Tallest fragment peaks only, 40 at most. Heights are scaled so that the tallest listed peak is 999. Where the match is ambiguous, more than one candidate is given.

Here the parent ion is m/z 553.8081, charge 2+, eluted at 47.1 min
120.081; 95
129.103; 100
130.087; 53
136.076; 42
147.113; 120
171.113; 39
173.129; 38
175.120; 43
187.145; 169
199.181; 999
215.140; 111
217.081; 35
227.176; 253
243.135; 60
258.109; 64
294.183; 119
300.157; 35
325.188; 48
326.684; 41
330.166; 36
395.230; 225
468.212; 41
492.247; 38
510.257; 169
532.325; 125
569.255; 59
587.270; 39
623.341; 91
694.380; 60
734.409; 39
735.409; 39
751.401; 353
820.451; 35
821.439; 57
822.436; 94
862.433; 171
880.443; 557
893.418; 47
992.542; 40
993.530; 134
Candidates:
* LLEGALDTFK | 99%
Mods: none; Precursor error: -0.3 ppm; Share of listed intensity explained: 79%; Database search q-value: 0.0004; Measured neutral mass: 1105.602 Da
Peak assignments:
120.081: imm F
129.103: y1-H2O
130.087: y1-NH3
147.113: y1
199.181: a2
215.140: internal LE-CO
217.081: internal DT
227.176: b2
243.135: internal LE
258.109: internal EGA
294.183: y2
300.157: internal LEG
330.166: internal LDT
395.230: y3
492.247: y4-H2O
510.257: y4
623.341: y5
694.380: y6
751.401: y7
862.433: y8-H2O
880.443: y8
993.530: y9

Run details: Digest: trypsin. Fragmentation method: HCD.